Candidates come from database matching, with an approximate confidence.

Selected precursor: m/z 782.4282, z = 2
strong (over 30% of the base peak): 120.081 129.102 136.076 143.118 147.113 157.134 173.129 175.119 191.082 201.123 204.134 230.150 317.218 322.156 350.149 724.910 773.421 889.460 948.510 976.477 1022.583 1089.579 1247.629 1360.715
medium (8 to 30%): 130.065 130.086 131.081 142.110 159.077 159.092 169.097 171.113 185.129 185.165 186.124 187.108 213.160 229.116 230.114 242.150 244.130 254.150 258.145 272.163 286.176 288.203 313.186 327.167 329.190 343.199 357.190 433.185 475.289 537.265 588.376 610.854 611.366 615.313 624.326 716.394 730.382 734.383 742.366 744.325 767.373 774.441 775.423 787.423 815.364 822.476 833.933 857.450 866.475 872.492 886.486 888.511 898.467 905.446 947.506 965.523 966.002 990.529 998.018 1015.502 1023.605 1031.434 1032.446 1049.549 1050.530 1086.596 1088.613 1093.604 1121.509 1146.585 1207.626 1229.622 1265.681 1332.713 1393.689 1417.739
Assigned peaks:
y1 +K	147.113
y2 +G	204.134
y3 +I	317.218
y5 +GT	475.289
y6 +L	588.376
y8 +YA	822.476
y11^2 +RIE	610.854
y13^2 +LD	724.910
b2 +DL	229.116
b6	742.366
b7 +Y	905.446
b8 +A	976.477
b10 +LG	1146.585
b11 +T	1247.629
b11^2	624.326
b12 +I	1360.715
b13 +G	1417.739
y1-H2O	129.102
y1-NH3	130.086
y2-H2O	186.124
y2-NH3	187.108
y13-NH3^2	716.394
b11-H2O	1229.622
b11-H2O^2	615.313
a2	201.123
a12	1332.713
prec-H2O^2	773.421
ALG internal	242.150
LGT-H2O internal	254.150
LGT internal	272.163
ALGT internal	343.199
imm Y	136.076
First choice: DLDRIEYALGTIGK - probable, 90%
PTMs: none; Molecular formula: C69H114N18O23; Precursor error: +7.3 ppm; Bonds covered: 11 of 13; Precursor neutral mass: 1562.842 Da; Residues the ladder does not order: R4-E6

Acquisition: The sample: organism: Synechococcus; treatment: cyanophage infection. The digest was prepared with trypsin. Fragmentation by HCD; spectra measured on Q Exactive.